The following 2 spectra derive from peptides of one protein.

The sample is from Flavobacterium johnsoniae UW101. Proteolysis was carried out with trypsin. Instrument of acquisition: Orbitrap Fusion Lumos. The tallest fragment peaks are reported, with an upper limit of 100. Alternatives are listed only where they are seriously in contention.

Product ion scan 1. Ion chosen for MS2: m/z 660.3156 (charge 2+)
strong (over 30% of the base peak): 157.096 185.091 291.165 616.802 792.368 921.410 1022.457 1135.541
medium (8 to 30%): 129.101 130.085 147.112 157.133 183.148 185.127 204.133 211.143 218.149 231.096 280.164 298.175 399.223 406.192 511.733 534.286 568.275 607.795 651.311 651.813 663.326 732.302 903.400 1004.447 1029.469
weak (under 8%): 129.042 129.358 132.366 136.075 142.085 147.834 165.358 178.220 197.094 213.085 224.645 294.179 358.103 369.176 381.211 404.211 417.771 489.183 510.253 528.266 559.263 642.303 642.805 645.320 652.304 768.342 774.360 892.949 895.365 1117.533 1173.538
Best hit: SPLTEEEKN[Deamidated]SGK
Probability: 0.99
Labelled peaks: 129.101 -> y1-H2O, 130.085 -> y1-NH3, 147.112 -> y1, 157.096 -> a2, 183.148 -> internal-PL-CO, 185.091 -> b2, 204.133 -> y2, 211.143 -> internal-PL, 213.085 -> internal-TE-H2O, 231.096 -> internal-TE, 280.164 -> b3-H2O, 291.165 -> y3, 298.175 -> b3, 381.211 -> b4-H2O, 399.223 -> b4, 406.192 -> y4, 489.183 -> internal-TEEE, 510.253 -> b5-H2O, 511.733 -> y9 2+, 528.266 -> b5, 534.286 -> y5, 568.275 -> y10 2+, 607.795 -> y11-H2O 2+, 616.802 -> y11 2+, 645.320 -> y6-H2O, 651.311 -> precursor-H2O 2+, 651.813 -> precursor-H2O 2+ iso1, 663.326 -> y6, 768.342 -> b7-H2O, 774.360 -> y7-H2O, 792.368 -> y7, 903.400 -> y8-H2O, 921.410 -> y8, 1004.447 -> y9-H2O, 1022.457 -> y9, 1029.469 -> b9, 1117.533 -> y10-H2O, 1135.541 -> y10

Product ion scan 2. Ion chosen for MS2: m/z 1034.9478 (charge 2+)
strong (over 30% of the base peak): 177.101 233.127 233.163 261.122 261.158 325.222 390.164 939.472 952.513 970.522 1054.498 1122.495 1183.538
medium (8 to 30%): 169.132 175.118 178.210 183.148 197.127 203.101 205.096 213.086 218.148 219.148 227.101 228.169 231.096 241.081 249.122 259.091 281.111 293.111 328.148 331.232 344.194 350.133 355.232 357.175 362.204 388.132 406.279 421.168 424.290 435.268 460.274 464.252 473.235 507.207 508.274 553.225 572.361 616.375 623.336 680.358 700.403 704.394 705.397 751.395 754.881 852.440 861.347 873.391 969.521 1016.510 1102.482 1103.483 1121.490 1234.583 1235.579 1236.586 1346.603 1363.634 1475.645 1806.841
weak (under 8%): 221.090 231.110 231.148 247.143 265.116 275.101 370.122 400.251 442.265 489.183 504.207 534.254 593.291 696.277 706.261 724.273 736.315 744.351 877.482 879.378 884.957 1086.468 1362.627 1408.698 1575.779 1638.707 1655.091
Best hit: GFEPYEYEN[Deamidated]STAGYELAK
Probability: 0.99
Labelled peaks: 177.101 -> a2, 205.096 -> b2, 218.148 -> y2, 331.232 -> y3, 350.133 -> internal-GYE, 390.164 -> internal-EPY, 421.168 -> internal-AGYE, 442.265 -> y4-H2O, 460.274 -> y4, 553.225 -> internal-PYEY, 623.336 -> y5, 680.358 -> y6, 751.395 -> y7, 852.440 -> y8, 939.472 -> y9, 1054.498 -> y10, 1183.538 -> y11, 1346.603 -> y12, 1475.645 -> y13, 1638.707 -> y14

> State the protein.
Hypothetical lipoprotein (Fjoh_1638, A5FJF5).

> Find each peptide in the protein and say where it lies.
GFEPYEYENSTAGYELAK (66-83), SPLTEEEKNSGK (88-99).

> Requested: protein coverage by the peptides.
30/181 residues (17%).